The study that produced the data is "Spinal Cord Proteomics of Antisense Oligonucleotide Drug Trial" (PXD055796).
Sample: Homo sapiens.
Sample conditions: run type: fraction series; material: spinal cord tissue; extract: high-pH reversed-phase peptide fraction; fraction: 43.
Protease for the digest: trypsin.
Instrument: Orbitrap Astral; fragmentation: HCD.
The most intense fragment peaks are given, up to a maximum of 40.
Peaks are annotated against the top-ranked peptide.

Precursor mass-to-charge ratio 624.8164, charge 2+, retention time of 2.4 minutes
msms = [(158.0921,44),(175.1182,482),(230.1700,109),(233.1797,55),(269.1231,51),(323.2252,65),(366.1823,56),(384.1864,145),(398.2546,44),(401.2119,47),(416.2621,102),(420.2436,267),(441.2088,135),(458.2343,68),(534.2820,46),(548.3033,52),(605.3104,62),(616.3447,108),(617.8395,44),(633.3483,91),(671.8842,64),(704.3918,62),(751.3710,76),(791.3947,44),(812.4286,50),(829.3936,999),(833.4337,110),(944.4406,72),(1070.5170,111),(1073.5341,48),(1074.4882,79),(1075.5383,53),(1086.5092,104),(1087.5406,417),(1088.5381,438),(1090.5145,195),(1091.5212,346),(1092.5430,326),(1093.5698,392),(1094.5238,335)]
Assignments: 175.12 (y(1) +R) | 401.21 (y(3) +PE) | 458.23 (y(4) +G) | 829.39 (y(8)) | 420.24 (b(1) +[TMTpro]-N[Deamidated]) | 548.30 (b(3) +GA) | 605.31 (b(4) +G) | 791.39 (b(5) +W) | 158.09 (y(1)-17) | 384.19 (y(3)-17) | 441.21 (y(4)-17)
Peptide call: [TMTpro]-N[Deamidated]GAGWGPER, 99%
Mods: a TMTpro tag on the N-terminus and deamidation on N1 | Measured neutral mass: 1247.618 Da | Residues whose order the peaks leave open: G2-A3, P7-E8